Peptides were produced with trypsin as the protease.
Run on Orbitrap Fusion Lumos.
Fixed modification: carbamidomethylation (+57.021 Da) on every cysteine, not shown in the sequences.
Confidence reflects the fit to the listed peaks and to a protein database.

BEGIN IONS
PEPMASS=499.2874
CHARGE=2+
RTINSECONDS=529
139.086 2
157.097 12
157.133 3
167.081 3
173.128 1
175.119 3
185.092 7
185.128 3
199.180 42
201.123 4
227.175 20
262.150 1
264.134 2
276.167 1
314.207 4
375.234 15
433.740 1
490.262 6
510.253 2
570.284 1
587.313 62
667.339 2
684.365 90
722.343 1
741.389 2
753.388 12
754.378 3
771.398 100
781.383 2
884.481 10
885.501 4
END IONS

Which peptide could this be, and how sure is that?
ILSPPDISR - 99%

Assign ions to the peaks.
771.398 y7, 684.365 y6, 587.313 y5, 199.180 a2, 227.175 b2, 375.234 y3, 753.388 y7-H2O, 157.097 SP-CO internal, 884.481 y8, 185.092 SP internal, 490.262 y4, 314.207 b3, 201.123 LS internal, 175.119 y1, 754.378 y7-NH3, 167.081 SP-H2O internal, 667.339 y6-NH3, 510.253 PPDIS internal, 262.150 y2, 173.128 LS-CO internal, 433.740 y8-H2O^2, 570.284 y5-NH3

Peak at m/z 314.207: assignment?
m/z 314.207 is labelled b3, which refers to the first 3 residues (ILS), charge 1+.

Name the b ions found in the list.
b2 and b3.

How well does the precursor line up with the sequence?
Calculated m/z 499.2875 implies an error of -0.1 ppm.